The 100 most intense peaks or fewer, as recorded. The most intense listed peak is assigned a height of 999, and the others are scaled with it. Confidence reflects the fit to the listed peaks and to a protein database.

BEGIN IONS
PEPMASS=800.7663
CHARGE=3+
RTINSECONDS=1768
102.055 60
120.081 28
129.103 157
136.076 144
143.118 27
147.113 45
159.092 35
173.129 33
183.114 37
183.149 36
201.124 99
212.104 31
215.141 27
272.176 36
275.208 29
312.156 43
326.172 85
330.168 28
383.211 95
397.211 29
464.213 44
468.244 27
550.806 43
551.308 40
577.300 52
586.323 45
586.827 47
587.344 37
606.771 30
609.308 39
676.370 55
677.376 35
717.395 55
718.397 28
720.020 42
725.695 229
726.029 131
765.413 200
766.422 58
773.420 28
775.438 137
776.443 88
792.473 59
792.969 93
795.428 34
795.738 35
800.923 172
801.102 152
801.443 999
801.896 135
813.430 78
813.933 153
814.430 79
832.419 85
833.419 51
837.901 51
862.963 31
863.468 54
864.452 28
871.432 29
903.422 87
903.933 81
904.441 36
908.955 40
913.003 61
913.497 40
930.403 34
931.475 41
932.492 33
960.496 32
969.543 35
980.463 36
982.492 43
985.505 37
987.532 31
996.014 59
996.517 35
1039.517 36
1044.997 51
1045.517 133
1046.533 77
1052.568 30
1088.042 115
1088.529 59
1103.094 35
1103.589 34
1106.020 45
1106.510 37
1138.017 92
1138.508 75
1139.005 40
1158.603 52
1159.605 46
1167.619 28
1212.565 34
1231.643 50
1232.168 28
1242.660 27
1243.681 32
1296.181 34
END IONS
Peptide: YGDKIVVPIDAALNVDGERVEK
Estimated probability: 99%
Formula: C106H174N28O35
Calculated mass: 2399.2696 Da
Precursor error: +3.1 ppm
Explained intensity: 26%
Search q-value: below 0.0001
From protein: Phosphoglycerate kinase (pgk, P62423)
Identified fragments: 102.055 [imm E], 129.103 [y1-H2O], 136.076 [imm Y], 147.113 [y1], 326.172 [internal-PID], 397.211 [internal-PIDA], 464.213 [b4], 468.244 [internal-PIDAA], 550.806 [b10²⁺], 551.308 [b10²⁺ M+1], 577.300 [b5], 586.323 [b11²⁺], 586.827 [b11²⁺ M+1], 676.370 [b6], 677.376 [b6 M+1], 717.395 [y6], 718.397 [y6 M+1], 775.438 [b7], 776.443 [b7 M+1], 813.430 [y15²⁺], 832.419 [y7], 833.419 [y7 M+1], 862.963 [y16²⁺], 863.468 [y16²⁺ M+1], 931.475 [y8], 1045.517 [y9], 1158.603 [y10], 1159.605 [y10 M+1], 1242.660 [b12]

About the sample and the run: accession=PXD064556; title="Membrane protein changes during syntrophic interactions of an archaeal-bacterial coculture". Organisms in this study: Nitratidesulfovibrio vulgaris str. Hildenborough and Methanococcus maripaludis S2. Conditions of this sample: treatment: monoculture; material: whole cells; medium: CCMA medium, anaerobic, 37 °C; time: stationary phase. The digesting enzyme was trypsin. These are HCD spectra acquired on Orbitrap Exploris 480.